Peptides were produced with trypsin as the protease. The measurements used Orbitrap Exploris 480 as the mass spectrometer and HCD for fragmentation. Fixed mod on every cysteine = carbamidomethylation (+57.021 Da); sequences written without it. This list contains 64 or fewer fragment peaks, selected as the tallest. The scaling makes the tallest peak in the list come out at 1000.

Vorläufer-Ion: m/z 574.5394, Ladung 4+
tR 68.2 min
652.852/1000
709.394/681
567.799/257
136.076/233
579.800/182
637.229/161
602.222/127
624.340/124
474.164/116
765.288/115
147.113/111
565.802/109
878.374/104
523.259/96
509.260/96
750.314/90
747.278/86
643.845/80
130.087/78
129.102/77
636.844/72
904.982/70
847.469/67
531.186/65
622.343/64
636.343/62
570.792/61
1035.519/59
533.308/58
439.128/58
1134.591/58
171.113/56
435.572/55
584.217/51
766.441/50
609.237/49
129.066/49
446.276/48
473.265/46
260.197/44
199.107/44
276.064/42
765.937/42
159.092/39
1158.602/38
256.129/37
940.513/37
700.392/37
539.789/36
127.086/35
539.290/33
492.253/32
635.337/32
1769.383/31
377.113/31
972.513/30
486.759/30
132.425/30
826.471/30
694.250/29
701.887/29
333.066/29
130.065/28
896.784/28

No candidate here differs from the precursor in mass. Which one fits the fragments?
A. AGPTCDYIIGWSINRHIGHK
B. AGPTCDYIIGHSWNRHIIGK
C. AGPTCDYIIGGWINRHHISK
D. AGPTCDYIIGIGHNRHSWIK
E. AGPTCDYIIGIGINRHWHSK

Choice D (AGPTCDYIIGIGHNRHSWIK). The counts of b and y ions that match are 14 for A, 14 for B, 14 for C, 22 for D and 17 for E.

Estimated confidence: high
Peaks accounted for: 129.07: b2, 129.10: y1-H2O, 130.09: y1-NH3, 136.08: immonium Y, 147.11: y1, 159.09: immonium W, 171.11: IG internal, 199.11: PT internal, 256.13: GPT internal, 260.20: y2, 276.06: CD internal, 377.11: TCD internal, 435.57: y11^3, 439.13: CDY internal, 446.28: y3, 473.27: y12^3, 474.16: PTCD internal, 533.31: y4, 539.29: y8^2, 539.79: y8^2 13C, 567.80: y9^2, 584.22: b6-H2O, 602.22: b6, 624.34: y10^2, 637.23: PTCDY internal, 643.85: y11-H2O^2, 652.85: y11^2, 700.39: y12-H2O^2, 709.39: y12^2, 747.28: b7-H2O, 750.31: PTCDYI internal, 765.29: b7, 765.94: y13^2, 766.44: y13^2 13C, 826.47: y6, 847.47: y14^2, 878.37: b8, 904.98: y15^2, 940.51: y7, 1035.52: y17^2, 1134.59: y9